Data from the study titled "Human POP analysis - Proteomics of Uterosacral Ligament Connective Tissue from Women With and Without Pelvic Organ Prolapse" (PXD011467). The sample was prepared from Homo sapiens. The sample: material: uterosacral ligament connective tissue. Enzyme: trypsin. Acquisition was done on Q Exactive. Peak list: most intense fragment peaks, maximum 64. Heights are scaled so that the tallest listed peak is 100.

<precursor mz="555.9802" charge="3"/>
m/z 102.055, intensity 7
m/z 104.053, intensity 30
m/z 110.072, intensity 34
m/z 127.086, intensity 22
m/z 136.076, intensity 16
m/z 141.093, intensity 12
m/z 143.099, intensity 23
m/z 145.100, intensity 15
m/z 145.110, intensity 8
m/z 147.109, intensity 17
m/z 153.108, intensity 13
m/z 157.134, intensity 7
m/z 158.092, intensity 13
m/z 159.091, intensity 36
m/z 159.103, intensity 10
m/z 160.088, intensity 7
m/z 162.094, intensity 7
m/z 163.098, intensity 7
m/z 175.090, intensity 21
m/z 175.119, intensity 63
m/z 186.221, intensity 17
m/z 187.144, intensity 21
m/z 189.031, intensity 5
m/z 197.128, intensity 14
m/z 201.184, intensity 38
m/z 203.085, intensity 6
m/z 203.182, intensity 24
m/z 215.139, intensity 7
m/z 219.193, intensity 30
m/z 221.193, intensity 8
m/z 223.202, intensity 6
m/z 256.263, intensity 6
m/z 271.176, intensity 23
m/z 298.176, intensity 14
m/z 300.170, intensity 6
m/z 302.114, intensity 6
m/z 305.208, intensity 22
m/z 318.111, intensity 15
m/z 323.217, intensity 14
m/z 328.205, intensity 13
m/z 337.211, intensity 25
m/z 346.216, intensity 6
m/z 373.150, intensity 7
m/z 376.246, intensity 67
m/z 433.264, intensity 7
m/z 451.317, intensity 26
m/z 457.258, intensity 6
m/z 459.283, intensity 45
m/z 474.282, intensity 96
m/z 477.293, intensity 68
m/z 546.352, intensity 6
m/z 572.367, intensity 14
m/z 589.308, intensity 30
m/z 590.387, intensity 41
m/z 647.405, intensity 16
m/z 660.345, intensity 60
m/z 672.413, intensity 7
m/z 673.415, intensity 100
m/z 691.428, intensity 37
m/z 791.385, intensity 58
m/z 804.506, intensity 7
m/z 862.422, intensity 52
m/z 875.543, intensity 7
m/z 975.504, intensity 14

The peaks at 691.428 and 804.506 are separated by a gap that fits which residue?
The two peaks differ by 113.078; this matches leucine or isoleucine (L/I), residue mass 113.084.

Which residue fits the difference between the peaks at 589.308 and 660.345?
The match is alanine (A): gap 71.037, residue mass 71.037.

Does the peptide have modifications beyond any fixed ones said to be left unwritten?
Yes, the peptide has an iTRAQ 8-plex tag on the N-terminus.

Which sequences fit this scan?
(itraq8)-ATLTLAMADWLR (prob. 0.99)

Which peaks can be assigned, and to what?
immonium M at 104.053, y1-NH3 at 158.092, immonium W at 159.091, int AM-CO at 175.090, y1 at 175.119, int TL-CO at 187.144, int TL-H2O at 197.128, int AM at 203.085, int TL at 215.139, y2-NH3 at 271.176, int WL at 300.170, int DW at 302.114, int MAD at 318.111, int ADW at 373.150, b1 at 376.246, y3-NH3 at 457.258, b2-H2O at 459.283, y3 at 474.282, b2 at 477.293, b3-H2O at 572.367, y4 at 589.308, b3 at 590.387, y5 at 660.345, b4-H2O at 673.415, b4 at 691.428, y6 at 791.385, b5 at 804.506, y7 at 862.422, b6 at 875.543, y8 at 975.504

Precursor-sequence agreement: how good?
We calculate m/z 555.9815, so the error is -2.3 ppm.

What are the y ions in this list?
y1, y3, y4, y5, y6, y7 and y8.

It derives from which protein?
Synemin (SYNM, O15061), residues 281 to 292.